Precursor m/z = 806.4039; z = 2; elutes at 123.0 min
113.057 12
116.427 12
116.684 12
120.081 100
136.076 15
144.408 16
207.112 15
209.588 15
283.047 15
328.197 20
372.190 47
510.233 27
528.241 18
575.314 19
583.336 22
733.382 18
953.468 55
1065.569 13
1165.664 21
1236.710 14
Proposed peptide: (pyro)-QLFSSLGYSAQTQAK [good]
Modified residues: cyclisation to pyroglutamate on the N-terminus
Calculated monoisotopic mass: 1610.7940 Da
Error: -0.5 ppm
Matched intensity: 63%
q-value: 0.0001
Protein: Serpin peptidase inhibitor, clade A (alpha-1 antiproteinase, antitrypsin), member 1 (SERPINA4, A0A671VHN9)
Residues: 123-137
Species: Sparus aurata
Order not fixed by the main ion series: Q1-F3, S4-L6, G7-Y8, S9-A10, Q11-K15
Fragment matches:
imm F	120.081
y9	953.468
b3	372.190
y3-H2O	328.197
y5	575.314
b5-H2O	528.241
y7	733.382
b2-H2O	207.112
imm Y	136.076

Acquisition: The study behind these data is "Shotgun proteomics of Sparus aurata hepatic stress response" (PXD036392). The sample analysed here came from Sparus aurata. Sample conditions: material: liver; trial: overcrowding; time: 54 days. Digest: trypsin. Data acquired on Q Exactive.